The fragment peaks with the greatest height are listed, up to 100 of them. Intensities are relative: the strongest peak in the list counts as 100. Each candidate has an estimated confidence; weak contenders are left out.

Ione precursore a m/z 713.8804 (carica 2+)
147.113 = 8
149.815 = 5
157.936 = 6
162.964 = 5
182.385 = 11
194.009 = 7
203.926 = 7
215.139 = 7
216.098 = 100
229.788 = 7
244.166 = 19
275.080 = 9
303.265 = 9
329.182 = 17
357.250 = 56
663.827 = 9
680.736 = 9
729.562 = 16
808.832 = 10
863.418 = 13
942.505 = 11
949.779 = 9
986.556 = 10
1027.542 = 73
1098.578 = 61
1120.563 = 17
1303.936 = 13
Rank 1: SQLAGGGAEEVAPLK (confidence 0.90)
Modifications: none | Calculated monoisotopic mass: 1425.7464 Da | Error: -0.1 ppm | Matched intensity: 60% | Backbone bonds with an ion: 5 of 14 | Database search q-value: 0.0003 | Protein match: Protein KHNYN (Khnyn, Q80U38) | Protein positions: 285-299 | Species: Mus musculus | Precursor neutral mass: 1425.746 Da | Order not fixed by the main ion series: S1-Q2, G5-A12, P13-L14
Ion assignments: y1 147.113, b2 216.098, b3 329.182, y3 357.250, y11 1027.542, y12 1098.578

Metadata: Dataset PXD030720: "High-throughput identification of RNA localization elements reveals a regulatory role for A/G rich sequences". The sample originates from Mus musculus. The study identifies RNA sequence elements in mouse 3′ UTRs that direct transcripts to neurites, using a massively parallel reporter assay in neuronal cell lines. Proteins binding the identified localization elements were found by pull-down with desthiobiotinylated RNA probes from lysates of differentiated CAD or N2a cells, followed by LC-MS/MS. Recorded for this sample: material: RNA pull-down eluate from differentiated neuronal cell lysate; extract: desthiobiotinylated RNA affinity purification. Protease used: trypsin. Spectra were acquired on Q Exactive HF. Processing: isotope clusters collapsed and converted to charge 1; other peaks left as measured.